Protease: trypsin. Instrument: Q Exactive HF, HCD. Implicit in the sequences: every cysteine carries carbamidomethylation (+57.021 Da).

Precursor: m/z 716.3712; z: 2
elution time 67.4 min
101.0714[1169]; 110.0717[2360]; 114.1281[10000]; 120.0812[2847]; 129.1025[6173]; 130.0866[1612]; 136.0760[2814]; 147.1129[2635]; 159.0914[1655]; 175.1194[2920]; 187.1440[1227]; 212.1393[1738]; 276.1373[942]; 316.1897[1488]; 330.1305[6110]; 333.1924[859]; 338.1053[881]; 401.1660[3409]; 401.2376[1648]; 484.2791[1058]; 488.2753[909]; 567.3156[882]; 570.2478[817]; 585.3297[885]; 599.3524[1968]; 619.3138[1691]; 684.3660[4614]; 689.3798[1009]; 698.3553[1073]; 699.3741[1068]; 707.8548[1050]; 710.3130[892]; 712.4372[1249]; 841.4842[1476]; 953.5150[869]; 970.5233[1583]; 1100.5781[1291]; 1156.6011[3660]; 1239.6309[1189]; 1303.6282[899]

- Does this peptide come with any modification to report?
  Yes, specifically oxidation on M2.

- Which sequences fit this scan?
  1. KM(ox)WEELPEVVR, probability 99%

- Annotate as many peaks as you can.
  684.3660 (precursor-CH4SO++); 1156.6011 (y9+); 175.1194 (y1+); 599.3524 (y5+); 212.1393 (b2-CH4SO+); 159.0914 (imm. W); 970.5233 (y8+); 841.4842 (y7+); 712.4372 (y6+); 707.8548 (precursor-NH3++); 276.1373 (b2+); 1303.6282 (y10+)

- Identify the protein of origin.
  D-beta-hydroxybutyrate dehydrogenase, mitochondrial (BDH1, Q02338), residues 259 to 269.

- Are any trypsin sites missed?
  The missed-cleavage count is 1, with no cut after K1.

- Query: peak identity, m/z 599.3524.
  You are looking at y5+ at m/z 599.3524, which corresponds to the last 5 residues (PEVVR), charge 1+.